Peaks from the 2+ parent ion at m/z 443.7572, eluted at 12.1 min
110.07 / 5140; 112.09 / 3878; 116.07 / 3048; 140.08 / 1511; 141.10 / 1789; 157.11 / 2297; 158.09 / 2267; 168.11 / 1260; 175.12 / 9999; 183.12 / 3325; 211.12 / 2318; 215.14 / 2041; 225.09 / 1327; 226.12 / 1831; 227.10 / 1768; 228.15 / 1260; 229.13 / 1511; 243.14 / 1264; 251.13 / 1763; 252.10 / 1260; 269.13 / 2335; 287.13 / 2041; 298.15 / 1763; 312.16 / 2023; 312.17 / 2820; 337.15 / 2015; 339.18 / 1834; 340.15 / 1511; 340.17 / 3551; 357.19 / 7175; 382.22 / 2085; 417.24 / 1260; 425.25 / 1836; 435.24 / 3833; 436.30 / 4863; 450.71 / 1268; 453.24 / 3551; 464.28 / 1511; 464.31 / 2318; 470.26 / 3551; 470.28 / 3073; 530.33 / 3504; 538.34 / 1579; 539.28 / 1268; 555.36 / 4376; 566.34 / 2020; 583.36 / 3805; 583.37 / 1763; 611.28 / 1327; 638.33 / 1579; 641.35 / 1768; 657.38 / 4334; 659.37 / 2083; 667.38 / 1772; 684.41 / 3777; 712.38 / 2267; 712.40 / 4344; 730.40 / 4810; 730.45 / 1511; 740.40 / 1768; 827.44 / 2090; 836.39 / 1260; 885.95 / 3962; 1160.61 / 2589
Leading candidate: RAELIER [0.99]
PTMs: none
Molecular formula: C37H67N13O12
Precursor mass error: -3.8 ppm
Matched intensity: 48%
Measured neutral mass: 885.500 Da
Order not fixed by the main ion series: none
Fragment ions:
175.12  y1
357.19  b3
730.40  y6
555.36  a5
712.40  b6
112.09  R-17 immonium
435.24  prec-17^2+
583.36  b5
684.41  a6
340.17  b3-17
453.24  b4-17
470.26  b4
530.33  y4
211.12  b2-17
157.11  y1-18
158.09  y1-17
659.37  y5
287.13  y2-17
566.34  b5-17
339.18  b3-18
641.35  y5-18
228.15  b2
417.24  y3

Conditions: Recorded for this sample: organism: Mycobacterium bovis BCG; medium: Sauton medium; extract: SDS-PAGE gel band, in-gel trypsin digest. Peptides were produced with trypsin as the protease. Instrument: TripleTOF 5600.